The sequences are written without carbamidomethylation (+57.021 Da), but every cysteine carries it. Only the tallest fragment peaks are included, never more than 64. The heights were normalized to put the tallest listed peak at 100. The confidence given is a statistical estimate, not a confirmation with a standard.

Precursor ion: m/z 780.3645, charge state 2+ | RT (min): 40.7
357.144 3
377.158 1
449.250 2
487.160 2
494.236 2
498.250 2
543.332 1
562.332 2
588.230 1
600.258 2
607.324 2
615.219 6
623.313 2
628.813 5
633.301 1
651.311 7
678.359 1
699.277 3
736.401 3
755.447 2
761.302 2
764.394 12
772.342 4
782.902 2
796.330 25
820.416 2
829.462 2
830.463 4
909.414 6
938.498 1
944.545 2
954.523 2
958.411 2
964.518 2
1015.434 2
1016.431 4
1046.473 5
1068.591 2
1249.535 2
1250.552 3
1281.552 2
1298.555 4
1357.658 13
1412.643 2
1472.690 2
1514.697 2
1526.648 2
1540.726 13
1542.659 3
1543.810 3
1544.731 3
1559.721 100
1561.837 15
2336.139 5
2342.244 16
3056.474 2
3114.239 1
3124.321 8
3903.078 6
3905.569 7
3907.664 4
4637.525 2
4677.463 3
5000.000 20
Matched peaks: 449.250: int(TPIH), 487.160: int(PGCGD), 623.313: a6+, 628.813: y11++, 633.301: b6-H2O+, 651.311: b6+, 699.277: y6+, 736.401: a7+, 764.394: b7+, 796.330: y7+, 909.414: y8+, 1046.473: y9+, 1250.552: b12+, 1357.658: y12+, 1472.690: y13+, 1559.721: prec+
Peptide call: SDTPIHIPGCGDYK
Confidence in the match: confident
Alternative assignments: none
Mods: only the fixed ones; Elemental formula: C67H102N18O23S; Monoisotopic mass: 1558.7086 Da; Intensity explained: 51%; Backbone bonds with an ion: 8 of 13; Neutral mass: 1558.714 Da

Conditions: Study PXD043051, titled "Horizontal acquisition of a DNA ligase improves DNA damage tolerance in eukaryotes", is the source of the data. The sample is from Adineta vaga. Enzymatic digestion was performed using trypsin. Which instrument? timsTOF Pro.